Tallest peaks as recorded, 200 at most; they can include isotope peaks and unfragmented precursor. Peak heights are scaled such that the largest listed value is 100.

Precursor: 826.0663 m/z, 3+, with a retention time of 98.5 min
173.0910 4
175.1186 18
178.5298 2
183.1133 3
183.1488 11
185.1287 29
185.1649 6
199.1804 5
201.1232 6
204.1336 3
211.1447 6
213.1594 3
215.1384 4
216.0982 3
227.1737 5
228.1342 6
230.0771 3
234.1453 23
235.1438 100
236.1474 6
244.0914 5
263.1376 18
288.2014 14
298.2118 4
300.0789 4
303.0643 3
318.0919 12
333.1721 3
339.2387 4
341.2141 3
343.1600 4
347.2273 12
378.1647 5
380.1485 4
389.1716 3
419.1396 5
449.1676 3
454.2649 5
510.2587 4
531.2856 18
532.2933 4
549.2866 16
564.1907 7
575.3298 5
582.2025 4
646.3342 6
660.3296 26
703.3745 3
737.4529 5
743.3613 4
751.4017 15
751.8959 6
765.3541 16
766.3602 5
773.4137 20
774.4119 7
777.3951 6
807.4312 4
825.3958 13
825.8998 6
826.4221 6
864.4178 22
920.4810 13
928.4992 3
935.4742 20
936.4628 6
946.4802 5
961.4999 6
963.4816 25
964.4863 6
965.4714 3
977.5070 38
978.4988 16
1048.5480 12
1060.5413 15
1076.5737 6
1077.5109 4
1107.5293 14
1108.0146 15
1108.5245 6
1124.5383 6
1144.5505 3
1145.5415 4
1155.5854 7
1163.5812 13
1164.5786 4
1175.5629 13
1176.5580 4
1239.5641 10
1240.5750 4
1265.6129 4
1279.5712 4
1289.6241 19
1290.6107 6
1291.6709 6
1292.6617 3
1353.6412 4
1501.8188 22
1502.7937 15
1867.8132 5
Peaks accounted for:
234.1453 → y2
347.2273 → y3
549.2866 → y5
765.3541 → y7
935.4742 → y9
1048.5480 → y10
1163.5812 → y11
1291.6709 → y12
646.3342 → y12 2+
1501.8188 → y14
751.4017 → y14 2+
1107.5293 → y20 2+
263.1376 → b2
378.1647 → b3
531.2856 → y5-H2O
1145.5415 → y11-H2O
235.1438 → a2
300.0789 → internal DSD-H2O
318.0919 → internal DSD
339.2387 → internal PIK
380.1485 → internal DYT
419.1396 → internal TDSD
454.2649 → internal PIKD
236.1474 → a2 M+1
532.2933 → y5-H2O M+1
751.8959 → y14 2+ M+1
766.3602 → y7 M+1
936.4628 → y9 M+1
1108.0146 → y20 2+ M+1
1108.5245 → y20 2+ M+2
1164.5786 → y11 M+1
1292.6617 → y12 M+1
Possible peptides:
* YVDSDYTMPIKDLGITDSDISK: high, 99%
Molecular formula: C108H170N24O40S
Matched intensity: 43%
Measured neutral mass: 2475.177 Da
Order not shown by the fragments: Y1-V2, S4-M8, P9-I10, G14-I15, T16-D17, S18-D19, S21-K22

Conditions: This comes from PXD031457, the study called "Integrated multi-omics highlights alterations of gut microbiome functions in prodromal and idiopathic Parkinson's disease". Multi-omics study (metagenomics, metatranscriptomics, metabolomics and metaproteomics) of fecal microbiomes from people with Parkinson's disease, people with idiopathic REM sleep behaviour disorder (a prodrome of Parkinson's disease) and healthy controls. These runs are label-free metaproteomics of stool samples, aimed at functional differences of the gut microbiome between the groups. The sample: organism: human gut metagenome; material: feces. The digesting enzyme was trypsin. The spectra were recorded on Q Exactive HF.